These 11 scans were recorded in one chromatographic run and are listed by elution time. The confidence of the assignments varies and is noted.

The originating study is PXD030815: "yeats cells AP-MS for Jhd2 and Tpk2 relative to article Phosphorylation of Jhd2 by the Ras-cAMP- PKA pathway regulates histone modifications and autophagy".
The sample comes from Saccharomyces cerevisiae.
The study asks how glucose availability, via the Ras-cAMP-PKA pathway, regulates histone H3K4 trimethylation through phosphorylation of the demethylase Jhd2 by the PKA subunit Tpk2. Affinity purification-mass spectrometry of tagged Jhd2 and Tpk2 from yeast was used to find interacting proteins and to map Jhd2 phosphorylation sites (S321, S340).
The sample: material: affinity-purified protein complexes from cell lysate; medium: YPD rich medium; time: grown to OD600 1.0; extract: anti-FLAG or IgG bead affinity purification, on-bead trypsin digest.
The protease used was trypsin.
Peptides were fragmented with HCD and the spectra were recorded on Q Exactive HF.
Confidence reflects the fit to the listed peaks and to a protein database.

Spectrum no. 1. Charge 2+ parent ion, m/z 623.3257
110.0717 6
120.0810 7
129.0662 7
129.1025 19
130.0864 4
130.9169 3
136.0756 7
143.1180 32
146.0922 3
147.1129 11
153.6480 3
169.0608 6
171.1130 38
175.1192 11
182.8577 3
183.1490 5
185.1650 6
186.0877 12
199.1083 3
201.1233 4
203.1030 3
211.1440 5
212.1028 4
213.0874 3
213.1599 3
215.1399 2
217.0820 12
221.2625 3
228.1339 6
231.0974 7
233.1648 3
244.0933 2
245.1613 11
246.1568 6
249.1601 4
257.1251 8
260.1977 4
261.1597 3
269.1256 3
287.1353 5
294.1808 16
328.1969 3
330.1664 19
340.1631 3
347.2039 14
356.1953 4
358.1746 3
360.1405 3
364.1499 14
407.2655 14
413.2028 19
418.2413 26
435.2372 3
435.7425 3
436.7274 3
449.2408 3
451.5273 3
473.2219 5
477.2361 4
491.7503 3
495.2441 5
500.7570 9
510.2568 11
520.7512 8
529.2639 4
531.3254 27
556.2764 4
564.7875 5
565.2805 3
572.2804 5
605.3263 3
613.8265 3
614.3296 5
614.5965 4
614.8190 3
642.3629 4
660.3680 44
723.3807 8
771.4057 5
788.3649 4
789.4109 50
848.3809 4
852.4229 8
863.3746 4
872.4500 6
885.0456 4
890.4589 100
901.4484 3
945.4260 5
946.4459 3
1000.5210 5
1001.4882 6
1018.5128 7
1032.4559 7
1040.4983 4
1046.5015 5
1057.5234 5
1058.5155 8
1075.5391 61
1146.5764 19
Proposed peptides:
  VAGQTEELATAR 0.99
PTMs: none
Monoisotopic mass: 1244.6361 Da
Mass error: +0.6 ppm
From protein: Arginine--tRNA ligase, cytoplasmic (YDR341C, Q05506)
Precursor neutral mass: 1244.637 Da
Peaks accounted for:
internal AG 129.0662
a2 143.1180
b2 171.1130
y1 175.1192
internal GQ 186.0877
internal TE-CO 203.1030
internal TE-H2O 213.0874
b3 228.1339
internal TE 231.0974
y2 246.1568
internal AGQ 257.1251
internal GQT-H2O 269.1256
internal GQT 287.1353
a4 328.1969
y3 347.2039
b4 356.1953
internal AGQT 358.1746
internal TEE 360.1405
y4 418.2413
y8-H2O++ 436.7274
internal TEEL 473.2219
y9-H2O++ 500.7570
y10-H2O++ 529.2639
y5 531.3254
y11-H2O++ 564.7875
y11-NH3++ 565.2805
prec-NH3++ 614.8190
y6-H2O 642.3629
y6 660.3680
y7-H2O 771.4057
y7 789.4109
y8-H2O 872.4500
y8 890.4589
y9-NH3 1001.4882
y9 1018.5128
y10-H2O 1057.5234
y10-NH3 1058.5155
y10 1075.5391
y11 1146.5764

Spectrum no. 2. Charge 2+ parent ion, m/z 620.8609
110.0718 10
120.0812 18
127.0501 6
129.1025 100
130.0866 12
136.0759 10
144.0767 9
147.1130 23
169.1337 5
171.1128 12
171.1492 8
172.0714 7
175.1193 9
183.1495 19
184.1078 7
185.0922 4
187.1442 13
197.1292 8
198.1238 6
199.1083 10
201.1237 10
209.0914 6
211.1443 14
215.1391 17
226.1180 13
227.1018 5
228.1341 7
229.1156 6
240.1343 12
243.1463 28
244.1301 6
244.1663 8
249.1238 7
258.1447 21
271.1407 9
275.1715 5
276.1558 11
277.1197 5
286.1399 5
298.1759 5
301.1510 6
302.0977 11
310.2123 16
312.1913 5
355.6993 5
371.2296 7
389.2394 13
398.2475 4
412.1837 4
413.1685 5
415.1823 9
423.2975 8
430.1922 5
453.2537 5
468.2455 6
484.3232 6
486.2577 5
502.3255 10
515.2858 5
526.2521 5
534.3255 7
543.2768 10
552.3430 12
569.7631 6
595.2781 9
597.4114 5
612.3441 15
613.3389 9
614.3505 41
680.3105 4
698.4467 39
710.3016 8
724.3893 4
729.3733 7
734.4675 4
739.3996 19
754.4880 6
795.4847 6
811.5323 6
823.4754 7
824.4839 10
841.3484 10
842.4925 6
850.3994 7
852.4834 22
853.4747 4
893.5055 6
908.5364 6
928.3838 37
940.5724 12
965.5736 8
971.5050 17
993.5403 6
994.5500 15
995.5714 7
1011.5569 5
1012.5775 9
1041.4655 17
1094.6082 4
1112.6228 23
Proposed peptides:
  KDE(+57.02)IPVLLEK 0.40
  KD(+57.02)EIPVLLEK 0.35
Same sequence; the site is what is uncertain.
Precursor neutral mass: 1239.707 Da
Peaks accounted for (first sequence):
y1-H2O 129.1025
y1-NH3 130.0866
y1 147.1130
b2-H2O 226.1180
b2-NH3 227.1018
b2 244.1301
y2-H2O 258.1447
y2 276.1558
internal IPV 310.2123
y3-H2O 371.2296
y3 389.2394
b3-H2O 412.1837
b3-NH3 413.1685
internal DE(+57.02)I 415.1823
internal IPVL 423.2975
b3 430.1922
y4 502.3255
a4 515.2858
b4-NH3 526.2521
b4 543.2768
internal PVLLE 552.3430
prec-NH3++ 612.3441
y6 698.4467
b6 739.3996
y7 811.5323
a7 824.4839
b7 852.4834
b8 965.5736
b9 1094.6082
y9 1112.6228

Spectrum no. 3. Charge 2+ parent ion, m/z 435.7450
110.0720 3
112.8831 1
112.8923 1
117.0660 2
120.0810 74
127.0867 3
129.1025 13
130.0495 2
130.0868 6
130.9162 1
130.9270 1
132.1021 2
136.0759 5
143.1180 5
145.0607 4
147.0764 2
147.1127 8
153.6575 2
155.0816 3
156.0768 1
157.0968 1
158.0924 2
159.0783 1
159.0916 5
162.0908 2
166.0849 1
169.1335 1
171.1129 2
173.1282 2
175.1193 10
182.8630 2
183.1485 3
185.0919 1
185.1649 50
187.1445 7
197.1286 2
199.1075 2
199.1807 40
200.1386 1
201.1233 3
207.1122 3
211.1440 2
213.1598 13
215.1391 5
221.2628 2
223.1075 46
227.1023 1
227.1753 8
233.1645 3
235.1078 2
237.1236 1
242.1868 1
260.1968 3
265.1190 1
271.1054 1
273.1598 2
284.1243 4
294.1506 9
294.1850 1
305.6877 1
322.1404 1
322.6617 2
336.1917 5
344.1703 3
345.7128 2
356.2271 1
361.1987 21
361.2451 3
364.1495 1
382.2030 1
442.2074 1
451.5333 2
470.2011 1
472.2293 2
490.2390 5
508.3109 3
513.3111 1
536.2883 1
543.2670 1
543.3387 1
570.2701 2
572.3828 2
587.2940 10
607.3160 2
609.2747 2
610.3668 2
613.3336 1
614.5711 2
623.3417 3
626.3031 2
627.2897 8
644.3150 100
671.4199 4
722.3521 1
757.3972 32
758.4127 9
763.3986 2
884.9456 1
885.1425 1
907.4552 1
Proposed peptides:
  ILGPEWR 0.99
PTMs: none
Monoisotopic mass: 869.4759 Da
Mass error: -0.6 ppm
From protein: Elongation factor 1-gamma 2 (TEF4, P36008)
Precursor neutral mass: 869.475 Da
Peaks accounted for:
internal GP-CO 127.0867
internal LG-CO 143.1180
internal GP 155.0816
y1-NH3 158.0924
W immonium 159.0916
internal LG 171.1129
y1 175.1193
internal PE-CO 199.1075
a2 199.1807
internal PE 227.1023
b2 227.1753
internal GPE 284.1243
y4++ 294.1506
y5++ 322.6617
y2-NH3 344.1703
y2 361.1987
internal GPEW 470.2011
y3-H2O 472.2293
y3 490.2390
y4-NH3 570.2701
y4 587.2940
y5-H2O 626.3031
y5-NH3 627.2897
y5 644.3150
y6 757.3972

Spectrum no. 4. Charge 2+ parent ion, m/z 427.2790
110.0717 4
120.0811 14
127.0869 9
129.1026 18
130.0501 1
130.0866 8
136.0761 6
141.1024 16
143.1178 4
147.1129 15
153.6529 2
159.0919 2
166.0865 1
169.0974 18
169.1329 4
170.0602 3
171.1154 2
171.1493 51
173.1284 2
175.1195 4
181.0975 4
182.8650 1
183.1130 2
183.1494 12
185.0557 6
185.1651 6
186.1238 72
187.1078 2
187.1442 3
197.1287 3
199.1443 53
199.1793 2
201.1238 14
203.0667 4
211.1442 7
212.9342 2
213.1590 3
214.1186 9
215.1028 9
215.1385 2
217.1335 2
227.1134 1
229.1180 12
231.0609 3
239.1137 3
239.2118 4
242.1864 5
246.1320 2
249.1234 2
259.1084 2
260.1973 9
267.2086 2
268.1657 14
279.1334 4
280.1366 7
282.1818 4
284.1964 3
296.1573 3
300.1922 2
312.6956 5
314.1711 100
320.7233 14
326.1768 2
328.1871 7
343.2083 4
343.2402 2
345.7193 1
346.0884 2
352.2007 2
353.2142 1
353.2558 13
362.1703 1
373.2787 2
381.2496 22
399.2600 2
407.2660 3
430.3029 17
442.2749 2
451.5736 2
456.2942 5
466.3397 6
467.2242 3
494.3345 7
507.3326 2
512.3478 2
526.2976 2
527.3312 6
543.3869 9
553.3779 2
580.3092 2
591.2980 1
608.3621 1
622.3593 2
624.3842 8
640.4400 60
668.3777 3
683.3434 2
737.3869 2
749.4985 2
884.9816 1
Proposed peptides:
  NVPIGLLK 0.99
PTMs: none
Monoisotopic mass: 852.5433 Da
Mass error: +0.2 ppm
From protein: Histone demethylase JHD2 (JHD2, P47156)
Precursor neutral mass: 852.543 Da
Peaks accounted for:
y1-H2O 129.1026
y1-NH3 130.0866
y1 147.1129
a2 186.1238
b2 214.1186
y2-H2O 242.1864
y2 260.1973
internal PIG 268.1657
internal IGL 284.1964
y6++ 320.7233
y3 373.2787
internal PIGL 381.2496
y4 430.3029
internal PIGLL 494.3345
y5 543.3869
y6 640.4400

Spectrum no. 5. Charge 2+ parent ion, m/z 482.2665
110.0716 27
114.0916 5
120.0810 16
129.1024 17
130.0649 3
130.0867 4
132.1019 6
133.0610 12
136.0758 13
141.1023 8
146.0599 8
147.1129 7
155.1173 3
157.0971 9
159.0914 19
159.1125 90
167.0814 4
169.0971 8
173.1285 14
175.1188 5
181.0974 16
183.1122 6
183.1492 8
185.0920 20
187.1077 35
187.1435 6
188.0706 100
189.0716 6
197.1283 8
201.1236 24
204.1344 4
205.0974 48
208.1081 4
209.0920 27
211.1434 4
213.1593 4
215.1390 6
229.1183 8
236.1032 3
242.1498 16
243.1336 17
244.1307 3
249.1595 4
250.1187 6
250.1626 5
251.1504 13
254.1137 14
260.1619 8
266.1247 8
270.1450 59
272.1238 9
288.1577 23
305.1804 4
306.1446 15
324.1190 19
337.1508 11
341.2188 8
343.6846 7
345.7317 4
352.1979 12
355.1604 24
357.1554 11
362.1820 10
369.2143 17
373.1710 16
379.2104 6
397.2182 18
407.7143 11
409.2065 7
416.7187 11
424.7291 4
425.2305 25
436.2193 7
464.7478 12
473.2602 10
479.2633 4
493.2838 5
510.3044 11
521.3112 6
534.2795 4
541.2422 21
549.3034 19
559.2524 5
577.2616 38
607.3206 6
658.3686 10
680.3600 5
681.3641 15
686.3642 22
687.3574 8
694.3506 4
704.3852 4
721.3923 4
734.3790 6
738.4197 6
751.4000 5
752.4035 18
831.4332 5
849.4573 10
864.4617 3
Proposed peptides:
  QPDLLHQL 0.98
PTMs: none
Monoisotopic mass: 962.5185 Da
Mass error: -0.1 ppm
From protein: Histone demethylase JHD2 (JHD2, P47156)
Precursor neutral mass: 962.518 Da
Peaks accounted for:
H immonium 110.0716
y1-H2O 114.0916
y1 132.1019
b2-H2O 208.1081
b2-NH3 209.0920
y2-H2O 242.1498
y2-NH3 243.1336
y2 260.1619
b3-NH3 324.1190
b6-H2O++ 343.6846
y3-H2O 379.2104
y3 397.2182
b7-H2O++ 407.7143
b7++ 416.7187
b4-H2O 436.2193
prec-H2O++ 473.2602
y4-NH3 493.2838
y4 510.3044
b5-H2O 549.3034
b6-H2O 686.3642
b6-NH3 687.3574
b6 704.3852
y6-NH3 721.3923
y6 738.4197

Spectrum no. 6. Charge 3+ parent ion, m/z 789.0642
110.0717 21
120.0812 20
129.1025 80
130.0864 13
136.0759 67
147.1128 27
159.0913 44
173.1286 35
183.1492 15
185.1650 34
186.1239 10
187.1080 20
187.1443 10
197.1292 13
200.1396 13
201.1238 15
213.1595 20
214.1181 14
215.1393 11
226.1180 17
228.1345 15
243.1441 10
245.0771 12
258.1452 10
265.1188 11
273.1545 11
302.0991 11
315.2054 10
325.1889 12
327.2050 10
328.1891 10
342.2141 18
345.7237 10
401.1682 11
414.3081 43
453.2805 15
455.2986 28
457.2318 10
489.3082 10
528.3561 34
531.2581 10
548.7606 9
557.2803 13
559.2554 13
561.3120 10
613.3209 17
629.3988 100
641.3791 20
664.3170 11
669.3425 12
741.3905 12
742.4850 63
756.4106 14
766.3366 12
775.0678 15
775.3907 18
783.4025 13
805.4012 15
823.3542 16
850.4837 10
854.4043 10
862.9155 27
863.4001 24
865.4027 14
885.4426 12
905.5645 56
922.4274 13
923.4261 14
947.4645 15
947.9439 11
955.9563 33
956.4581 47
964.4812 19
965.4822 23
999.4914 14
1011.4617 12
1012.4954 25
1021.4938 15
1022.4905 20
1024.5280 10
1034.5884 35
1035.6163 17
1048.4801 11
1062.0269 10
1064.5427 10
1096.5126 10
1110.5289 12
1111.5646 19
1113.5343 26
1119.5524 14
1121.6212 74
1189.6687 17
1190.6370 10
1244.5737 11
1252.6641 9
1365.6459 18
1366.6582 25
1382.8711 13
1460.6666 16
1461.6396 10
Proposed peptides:
  KNVLWDENNMSEYLTNPK(+42.05)K 0.90
PTMs: trimethylation on K18
Monoisotopic mass: 2364.1784 Da
Mass error: -3.2 ppm
From protein: Cytochrome c isoform 1 (CYC1, P00044)
Precursor neutral mass: 2364.171 Da
Peaks accounted for:
y1-H2O 129.1025
y1-NH3 130.0864
Y immonium 136.0759
y1 147.1128
W immonium 159.0913
internal VL-CO 185.1650
internal NV-CO 186.1239
internal LT-CO 187.1443
internal LT-H2O 197.1292
internal VL 213.1595
internal NV 214.1181
internal LT 215.1393
b2-NH3 226.1180
b2 243.1441
internal DE 245.0771
y5++ 315.2054
b3-NH3 325.1889
internal NVL 327.2050
b3 342.2141
y3 414.3081
y7++ 453.2805
b4 455.2986
y4 528.3561
b9-NH3++ 548.7606
y9++ 561.3120
y5 629.3988
b5 641.3791
y6 742.4850
b6 756.4106
prec-NH3+++ 783.4025
y13++ 805.4012
y14-NH3++ 854.4043
y14++ 862.9155
b7 885.4426
y15++ 955.9563
y15++ isotope 956.4581
b8 999.4914
y16++ 1012.4954
y8 1034.5884
y17++ 1062.0269
b9-NH3 1096.5126
y18-NH3++ 1110.5289
b9 1113.5343
y9 1121.6212
b10 1244.5737
y10 1252.6641
b12 1460.6666

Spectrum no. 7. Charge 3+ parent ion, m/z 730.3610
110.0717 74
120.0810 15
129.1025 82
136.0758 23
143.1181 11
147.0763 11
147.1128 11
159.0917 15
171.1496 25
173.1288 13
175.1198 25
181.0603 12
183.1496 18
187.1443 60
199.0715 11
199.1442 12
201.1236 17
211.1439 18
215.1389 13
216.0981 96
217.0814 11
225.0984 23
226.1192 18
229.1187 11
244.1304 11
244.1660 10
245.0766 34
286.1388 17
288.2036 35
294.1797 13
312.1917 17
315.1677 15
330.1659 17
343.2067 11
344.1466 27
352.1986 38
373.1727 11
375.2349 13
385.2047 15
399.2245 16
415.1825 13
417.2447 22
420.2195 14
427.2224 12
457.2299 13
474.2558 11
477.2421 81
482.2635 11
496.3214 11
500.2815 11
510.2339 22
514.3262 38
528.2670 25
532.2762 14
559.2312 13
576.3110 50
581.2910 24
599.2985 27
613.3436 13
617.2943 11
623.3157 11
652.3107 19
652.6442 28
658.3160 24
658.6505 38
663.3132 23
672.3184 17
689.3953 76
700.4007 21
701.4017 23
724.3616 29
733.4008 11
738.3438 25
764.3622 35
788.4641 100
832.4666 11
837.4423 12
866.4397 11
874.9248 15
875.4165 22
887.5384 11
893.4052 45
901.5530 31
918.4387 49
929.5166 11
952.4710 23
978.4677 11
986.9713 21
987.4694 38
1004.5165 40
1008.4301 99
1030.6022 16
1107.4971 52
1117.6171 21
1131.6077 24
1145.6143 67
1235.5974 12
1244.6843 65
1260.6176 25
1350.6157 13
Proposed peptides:
  TIHSGLDIDKVDETMDEIR as its M+2 isotope 0.99
PTMs: none
Monoisotopic mass: 2186.0525 Da
From protein: Vacuolar-sorting protein SNF7 (SNF7, P39929)
Precursor neutral mass: 2188.061 Da (M+2 peak)
Peaks accounted for:
H immonium 110.0717
y1 175.1198
a2 187.1443
b2 215.1389
internal GLD 286.1388
y2 288.2036
internal DID 344.1466
b3 352.1986
internal SGLD 373.1727
internal GLDI 399.2245
y3 417.2447
internal LDID 457.2299
y4 532.2762
y17+++ 658.3160
y17+++ isotope 658.6505
y5 663.3132
b7 724.3616
y6 764.3622
b8 837.4423
y15++ 874.9248
y7 893.4052
y16++ 918.4387
b9 952.4710
y17-NH3++ 978.4677
y17++ 986.9713
y17++ isotope 987.4694
y8 1008.4301
y9 1107.4971
y10 1235.5974
y11 1350.6157

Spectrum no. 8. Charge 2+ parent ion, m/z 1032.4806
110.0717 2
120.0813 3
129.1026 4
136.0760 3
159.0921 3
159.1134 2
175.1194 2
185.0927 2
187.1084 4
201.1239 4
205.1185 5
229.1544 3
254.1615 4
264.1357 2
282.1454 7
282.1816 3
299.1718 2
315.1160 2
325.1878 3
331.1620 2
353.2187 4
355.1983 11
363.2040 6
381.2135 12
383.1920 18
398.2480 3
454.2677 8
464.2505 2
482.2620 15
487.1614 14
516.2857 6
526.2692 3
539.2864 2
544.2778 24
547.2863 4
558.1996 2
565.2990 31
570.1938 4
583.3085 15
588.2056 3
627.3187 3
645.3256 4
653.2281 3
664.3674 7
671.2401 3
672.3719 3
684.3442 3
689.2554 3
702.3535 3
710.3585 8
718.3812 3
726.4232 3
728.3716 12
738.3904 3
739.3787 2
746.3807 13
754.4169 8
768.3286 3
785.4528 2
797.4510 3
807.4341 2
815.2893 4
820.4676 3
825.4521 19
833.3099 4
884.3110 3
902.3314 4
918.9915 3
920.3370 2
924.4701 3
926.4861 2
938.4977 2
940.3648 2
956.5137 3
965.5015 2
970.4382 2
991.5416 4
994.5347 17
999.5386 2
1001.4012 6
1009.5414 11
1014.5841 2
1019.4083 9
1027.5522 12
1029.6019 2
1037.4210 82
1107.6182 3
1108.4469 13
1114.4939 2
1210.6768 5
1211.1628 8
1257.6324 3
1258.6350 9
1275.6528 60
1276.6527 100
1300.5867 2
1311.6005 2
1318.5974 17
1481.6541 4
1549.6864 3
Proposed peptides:
  TTPPSVYPLAPGC(+57.02)GDTTGSSV 0.90
PTMs: carbamidomethylation on C13
Monoisotopic mass: 2062.9517 Da
Mass error: -2.5 ppm
Precursor neutral mass: 2062.947 Da
Peaks accounted for:
Y immonium 136.0760
b2-H2O 185.0927
y2-H2O 187.1084
y2 205.1185
b3-H2O 282.1454
internal PLA 282.1816
y4-H2O 331.1620
internal PPSV 381.2135
internal TPPS 383.1920
internal PGC(+57.02)GD 487.1614
internal PPSVY 544.2778
b6-H2O 565.2990
b6 583.3085
internal PGC(+57.02)GDT 588.2056
a7 718.3812
b7-H2O 728.3716
b7 746.3807
b9-H2O 938.4977
y10 940.3648
b9 956.5137
b10-H2O 1009.5414
y11-H2O 1019.4083
b10 1027.5522
y11 1037.4210
y12 1108.4469
y14-H2O 1300.5867
y14 1318.5974
y15 1481.6541

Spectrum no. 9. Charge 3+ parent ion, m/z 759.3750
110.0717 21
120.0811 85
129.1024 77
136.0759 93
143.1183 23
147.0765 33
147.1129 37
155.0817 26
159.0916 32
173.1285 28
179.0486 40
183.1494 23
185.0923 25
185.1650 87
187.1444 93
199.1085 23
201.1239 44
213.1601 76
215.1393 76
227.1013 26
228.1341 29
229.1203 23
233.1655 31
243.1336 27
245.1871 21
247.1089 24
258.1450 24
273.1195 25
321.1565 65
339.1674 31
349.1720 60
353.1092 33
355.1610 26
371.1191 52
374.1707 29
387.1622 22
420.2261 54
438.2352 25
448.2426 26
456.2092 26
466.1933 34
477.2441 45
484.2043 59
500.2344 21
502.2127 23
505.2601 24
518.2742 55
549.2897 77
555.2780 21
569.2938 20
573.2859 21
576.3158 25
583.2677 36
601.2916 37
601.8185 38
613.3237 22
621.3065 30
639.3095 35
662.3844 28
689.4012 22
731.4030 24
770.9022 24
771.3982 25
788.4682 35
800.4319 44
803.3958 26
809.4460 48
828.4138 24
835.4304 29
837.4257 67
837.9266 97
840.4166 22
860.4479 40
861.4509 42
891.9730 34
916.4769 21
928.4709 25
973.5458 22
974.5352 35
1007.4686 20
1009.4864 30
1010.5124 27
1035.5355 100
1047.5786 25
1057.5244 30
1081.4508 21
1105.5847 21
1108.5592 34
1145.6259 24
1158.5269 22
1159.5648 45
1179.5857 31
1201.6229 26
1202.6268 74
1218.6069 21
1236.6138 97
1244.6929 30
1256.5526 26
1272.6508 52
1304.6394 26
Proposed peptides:
  EDGSIVPGPSVGGSPEFITVSDK as its M+2 isotope 0.99
PTMs: none
Monoisotopic mass: 2273.1063 Da
From protein: Acetyl-CoA hydrolase (ACH1, P32316)
Precursor neutral mass: 2275.103 Da (M+2 peak)
Peaks accounted for:
F immonium 120.0811
y1-H2O 129.1024
y1 147.1129
internal GSI 258.1450
internal PGPS 339.1674
y3 349.1720
b4-H2O 371.1191
internal PEF 374.1707
internal PGPSV 438.2352
y4 448.2426
b5-H2O 484.2043
b5 502.2127
y9++ 518.2742
y5 549.2897
a6 573.2859
b6-H2O 583.2677
b6 601.2916
y6 662.3844
y7 809.4460
y17-H2O++ 828.4138
y17++ 837.4257
y17++ isotope 837.9266
y9 1035.5355
y11 1179.5857
y12-H2O 1218.6069
y12 1236.6138

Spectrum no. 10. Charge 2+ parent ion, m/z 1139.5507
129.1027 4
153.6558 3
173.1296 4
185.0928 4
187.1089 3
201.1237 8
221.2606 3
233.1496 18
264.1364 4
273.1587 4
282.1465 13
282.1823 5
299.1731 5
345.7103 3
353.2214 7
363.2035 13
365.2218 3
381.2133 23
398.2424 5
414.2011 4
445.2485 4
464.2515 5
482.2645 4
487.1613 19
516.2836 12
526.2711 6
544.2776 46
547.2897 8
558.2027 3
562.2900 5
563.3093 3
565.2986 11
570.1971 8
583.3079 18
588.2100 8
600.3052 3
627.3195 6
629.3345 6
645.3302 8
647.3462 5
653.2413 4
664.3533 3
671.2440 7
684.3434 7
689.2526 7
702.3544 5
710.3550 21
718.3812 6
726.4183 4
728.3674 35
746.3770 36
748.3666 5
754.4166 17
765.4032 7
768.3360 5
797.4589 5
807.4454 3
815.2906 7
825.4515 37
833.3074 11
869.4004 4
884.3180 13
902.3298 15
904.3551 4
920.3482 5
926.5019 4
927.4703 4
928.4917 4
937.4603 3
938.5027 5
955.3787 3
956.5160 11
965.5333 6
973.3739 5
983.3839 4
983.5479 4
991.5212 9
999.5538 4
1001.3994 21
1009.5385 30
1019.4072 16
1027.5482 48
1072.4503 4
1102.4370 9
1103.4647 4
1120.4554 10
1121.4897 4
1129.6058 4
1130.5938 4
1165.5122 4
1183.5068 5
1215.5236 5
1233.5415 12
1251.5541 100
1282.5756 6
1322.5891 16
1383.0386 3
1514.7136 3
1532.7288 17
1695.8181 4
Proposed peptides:
  TTPPSVYPLAPGC(+57.02)GDTTGSSVTL 0.90
PTMs: carbamidomethylation on C13
Monoisotopic mass: 2277.0835 Da
Mass error: +1.5 ppm
Precursor neutral mass: 2277.087 Da
Peaks accounted for:
internal VT-CO 173.1296
b2-H2O 185.0928
internal SV 187.1089
internal VT 201.1237
y2 233.1496
b3-H2O 282.1465
internal PLA 282.1823
internal PPSV 381.2133
internal YPLA 445.2485
internal PGC(+57.02)GD 487.1613
internal PPSVY 544.2776
y6 563.3093
b6-H2O 565.2986
b6 583.3079
internal PGC(+57.02)GDT 588.2100
y7 664.3533
a7 718.3812
b7-H2O 728.3674
b7 746.3770
y8 765.4032
y10 937.4603
b9-H2O 938.5027
b9 956.5160
a10 999.5538
b10-H2O 1009.5385
b10 1027.5482
y13-H2O 1233.5415
y13 1251.5541
y14 1322.5891
y16-H2O 1514.7136
y16 1532.7288
y17 1695.8181

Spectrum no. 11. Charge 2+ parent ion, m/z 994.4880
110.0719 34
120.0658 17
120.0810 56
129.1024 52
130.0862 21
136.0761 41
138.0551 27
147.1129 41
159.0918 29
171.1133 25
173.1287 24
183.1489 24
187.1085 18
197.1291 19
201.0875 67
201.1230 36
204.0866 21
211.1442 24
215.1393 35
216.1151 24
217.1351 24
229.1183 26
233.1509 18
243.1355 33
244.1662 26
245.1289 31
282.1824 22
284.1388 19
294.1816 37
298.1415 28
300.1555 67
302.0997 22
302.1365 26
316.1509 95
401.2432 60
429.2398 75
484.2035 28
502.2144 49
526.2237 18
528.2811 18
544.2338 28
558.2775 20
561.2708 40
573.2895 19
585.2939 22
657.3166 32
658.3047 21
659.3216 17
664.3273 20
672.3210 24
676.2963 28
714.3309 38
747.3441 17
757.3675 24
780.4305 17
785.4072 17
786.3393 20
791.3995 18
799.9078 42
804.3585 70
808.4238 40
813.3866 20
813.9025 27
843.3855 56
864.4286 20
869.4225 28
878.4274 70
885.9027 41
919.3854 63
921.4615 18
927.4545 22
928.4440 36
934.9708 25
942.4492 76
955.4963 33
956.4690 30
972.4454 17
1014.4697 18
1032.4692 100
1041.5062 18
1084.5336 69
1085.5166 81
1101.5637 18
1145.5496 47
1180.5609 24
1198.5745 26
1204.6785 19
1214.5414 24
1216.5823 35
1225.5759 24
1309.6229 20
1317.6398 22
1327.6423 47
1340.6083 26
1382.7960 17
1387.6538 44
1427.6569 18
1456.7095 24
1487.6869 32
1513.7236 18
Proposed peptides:
  LSDLIEHFEKDEGLEIT 0.90
PTMs: none
Monoisotopic mass: 1986.9786 Da
Mass error: -8.6 ppm
From protein: Ubiquitin-activating enzyme E1 1 (UBA1, P22515)
Precursor neutral mass: 1986.961 Da
Peaks accounted for:
H immonium 110.0719
y1 120.0658
F immonium 120.0810
a2 173.1287
b2 201.1230
y2-H2O 215.1393
y2 233.1509
b3-H2O 298.1415
internal EGL 300.1555
internal DEG 302.0997
b3 316.1509
a4 401.2432
b4 429.2398
internal EKDE 502.2144
y11++ 659.3216
b11++ 664.3273
b13++ 757.3675
a7 780.4305
b7 808.4238
b14++ 813.9025
b15-H2O++ 869.4225
b15++ 878.4274
b16++ 934.9708
b8 955.4963
b9 1084.5336
y10 1180.5609
b11-H2O 1309.6229
y11 1317.6398
b11 1327.6423
b12 1456.7095
b13 1513.7236